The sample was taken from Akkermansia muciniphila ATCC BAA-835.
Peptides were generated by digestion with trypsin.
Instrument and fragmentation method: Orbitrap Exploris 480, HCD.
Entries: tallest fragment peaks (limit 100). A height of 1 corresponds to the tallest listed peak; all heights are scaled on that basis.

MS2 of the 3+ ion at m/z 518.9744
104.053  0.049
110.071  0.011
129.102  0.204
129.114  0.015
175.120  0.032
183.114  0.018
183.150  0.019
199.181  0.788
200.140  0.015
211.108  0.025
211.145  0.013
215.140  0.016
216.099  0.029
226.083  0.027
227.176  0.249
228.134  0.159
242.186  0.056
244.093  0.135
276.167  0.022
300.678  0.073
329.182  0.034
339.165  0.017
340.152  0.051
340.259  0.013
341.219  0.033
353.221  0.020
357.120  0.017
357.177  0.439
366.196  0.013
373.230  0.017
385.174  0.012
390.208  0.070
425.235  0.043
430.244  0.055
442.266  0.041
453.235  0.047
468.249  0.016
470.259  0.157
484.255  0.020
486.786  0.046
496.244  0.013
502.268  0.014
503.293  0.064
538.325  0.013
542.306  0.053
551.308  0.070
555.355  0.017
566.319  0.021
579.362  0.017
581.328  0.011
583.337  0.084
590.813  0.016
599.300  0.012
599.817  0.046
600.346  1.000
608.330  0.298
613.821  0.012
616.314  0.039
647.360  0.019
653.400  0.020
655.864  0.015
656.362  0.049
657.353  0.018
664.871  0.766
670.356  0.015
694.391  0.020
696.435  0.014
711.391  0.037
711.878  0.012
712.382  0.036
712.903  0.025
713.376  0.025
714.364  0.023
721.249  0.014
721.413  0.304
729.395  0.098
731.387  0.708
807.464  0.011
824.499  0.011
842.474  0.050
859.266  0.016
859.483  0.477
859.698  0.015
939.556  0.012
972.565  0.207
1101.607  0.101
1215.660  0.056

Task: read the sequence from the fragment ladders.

Neutral mass 1553.901 Da (precursor m/z 518.9744, 3+).

Reading the y ions from the C-terminus, with water plus a proton (19.018) as the start:
y1 175.120: +156.102 = R
y2 276.167: +101.047 = T
y3 390.208: +114.041 = N
y4 503.293: +113.085 = L/I
y5 600.346: +97.053 = P
y6 731.387: +131.041 = M
y7 859.483: +128.096 = K
y8 972.565: +113.082 = L/I
y9 1101.607: +129.042 = E
y10 1215.660: +114.053 = N
What remains between the final y ion and the whole peptide (MH+)? 339.25 = a gap of unknown composition

b ions, from the N-terminus, starting at a proton (1.007):
b2 227.176: +226.169 = possibly L/I + L/I
b3 340.259: +113.083 = L/I
b 696.435: +356.176 = a gap of unknown composition

What the steps support is [226.169 Da]LNELKMPLNTR; they leave the rest open. L = Leu or Ile.

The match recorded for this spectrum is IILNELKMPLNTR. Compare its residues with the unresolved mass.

- II: calculated 226.168, observed 226.169
Total: 1553.896 Da calculated, 1553.901 Da from the precursor.

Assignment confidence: confident, 99%
Marked peaks: 104.053 M immonium; 129.114 R immonium; 175.120 y1; 183.150 int. PL-CO; 199.181 a2; 200.140 int. LN-CO; 211.145 int. PL; 216.099 int. NT; 226.083 int. NE-H2O; 227.176 b2; 228.134 int. LN; 242.186 int. LK; 244.093 int. NE; 276.167 y2; 300.678 y5++; 329.182 int. LNT; 339.165 int. LNE-H2O; 340.259 b3; 341.219 int. ILN; 357.177 int. LNE; 366.196 y6++; 390.208 y3; 430.244 y7++; 470.259 int. ILNE; 486.786 y8++; 502.268 int. ELKM; 503.293 y4; 542.306 y9-H2O++; 551.308 y9++; 566.319 b5-NH3; 599.817 y10-NH3++; 600.346 y5; 608.330 y10++; 655.864 y11-H2O++; 656.362 y11-NH3++; 664.871 y11++; 696.435 b6; 712.903 y12-NH3++; 713.376 y6-H2O; 714.364 y6-NH3; 721.413 y12++; 731.387 y6; 859.483 y7; 972.565 y8; 1101.607 y9; 1215.660 y10